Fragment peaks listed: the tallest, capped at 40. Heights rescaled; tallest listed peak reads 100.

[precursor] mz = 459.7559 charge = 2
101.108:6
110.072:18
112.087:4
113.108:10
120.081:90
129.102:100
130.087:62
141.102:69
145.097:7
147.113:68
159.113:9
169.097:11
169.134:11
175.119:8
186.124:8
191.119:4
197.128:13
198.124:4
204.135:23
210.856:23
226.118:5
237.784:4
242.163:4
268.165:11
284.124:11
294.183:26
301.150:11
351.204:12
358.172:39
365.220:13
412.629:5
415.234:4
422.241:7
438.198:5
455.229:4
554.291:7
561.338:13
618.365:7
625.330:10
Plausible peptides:
1) (+57.02)-KGDPVAFK (confidence 50%)
2) K(+57.02)GDPVAFK (confidence 20%)
3) something unlisted (confidence 30%)
The peaks do not settle the modification site.
Fragment matches (top candidate): 101.108: Imm-K; 120.081: Imm-F; 129.102: y1-H2O; 130.087: y1-NH3; 147.113: y1; 169.134: PV-CO internal; 186.124: b1; 197.128: PV internal; 226.118: b2-NH3; 268.165: PVA internal; 294.183: y2; 358.172: b3; 365.220: y3; 415.234: PVAF internal; 438.198: b4-NH3; 455.229: b4; 554.291: b5; 561.338: y5; 625.330: b6

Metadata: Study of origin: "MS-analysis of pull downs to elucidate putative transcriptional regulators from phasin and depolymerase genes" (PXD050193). The sample originates from Cupriavidus necator H16. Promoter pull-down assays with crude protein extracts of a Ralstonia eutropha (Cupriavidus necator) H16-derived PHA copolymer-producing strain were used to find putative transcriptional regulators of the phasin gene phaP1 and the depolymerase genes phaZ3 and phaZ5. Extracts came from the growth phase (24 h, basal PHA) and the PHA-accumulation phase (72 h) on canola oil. Cleavage enzyme: trypsin. Mass spectrometer used: Q Exactive HF. Processing: isotope clusters collapsed and converted to charge 1; other peaks left as measured.